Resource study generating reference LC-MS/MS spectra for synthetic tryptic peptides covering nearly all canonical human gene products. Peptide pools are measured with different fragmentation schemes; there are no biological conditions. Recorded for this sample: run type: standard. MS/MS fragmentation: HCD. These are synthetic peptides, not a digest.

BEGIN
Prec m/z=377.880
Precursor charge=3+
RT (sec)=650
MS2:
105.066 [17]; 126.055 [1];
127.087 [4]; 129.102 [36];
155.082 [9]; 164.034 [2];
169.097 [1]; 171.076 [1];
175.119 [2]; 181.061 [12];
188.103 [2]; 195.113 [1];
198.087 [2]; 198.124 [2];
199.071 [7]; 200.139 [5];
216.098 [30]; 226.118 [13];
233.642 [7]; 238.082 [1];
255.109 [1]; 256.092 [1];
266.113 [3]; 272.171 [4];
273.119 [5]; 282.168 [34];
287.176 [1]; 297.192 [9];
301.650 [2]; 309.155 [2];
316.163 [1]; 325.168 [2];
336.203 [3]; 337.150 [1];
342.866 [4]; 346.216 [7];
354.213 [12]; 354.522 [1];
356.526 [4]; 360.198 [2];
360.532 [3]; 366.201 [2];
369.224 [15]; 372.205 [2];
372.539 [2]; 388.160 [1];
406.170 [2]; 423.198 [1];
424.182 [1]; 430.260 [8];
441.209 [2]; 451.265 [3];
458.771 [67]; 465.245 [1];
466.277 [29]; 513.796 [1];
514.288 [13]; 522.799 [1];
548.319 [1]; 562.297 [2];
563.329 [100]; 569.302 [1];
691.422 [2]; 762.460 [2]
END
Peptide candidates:
  SQGPAKPPPPR (0.99)
PTMs: none
Chemical formula: C50H82N16O14
Calculated monoisotopic mass: 1130.6196 Da
Intensity explained: 78%
Bond coverage: 10 of 10
Identified fragments: 175.119 -> y1; 272.171 -> y2; 369.224 -> y3; 466.277 -> y4; 233.642 -> y4^2; 563.329 -> y5; 282.168 -> y5^2; 691.422 -> y6; 346.216 -> y6^2; 762.460 -> y7; 430.260 -> y8^2; 287.176 -> y8^3; 458.771 -> y9^2; 522.799 -> y10^2; 216.098 -> b2; 273.119 -> b3; 441.209 -> b5; 569.302 -> b6; 514.288 -> y10-NH3^2; 198.087 -> b2-H2O; 199.071 -> b2-NH3; 255.109 -> b3-H2O; 256.092 -> b3-NH3; 423.198 -> b5-H2O; 424.182 -> b5-NH3; 325.168 -> b7-NH3^2; 188.103 -> a2; 372.205 -> precursor-NH3^3; 127.087 -> GP-CO internal; 155.082 -> GP internal; 169.097 -> PA internal; 195.113 -> PP internal; 200.139 -> AK internal; 226.118 -> GPA internal; 297.192 -> PAK internal; 354.213 -> GPAK internal; 372.539 -> precursor-NH3^3 isotope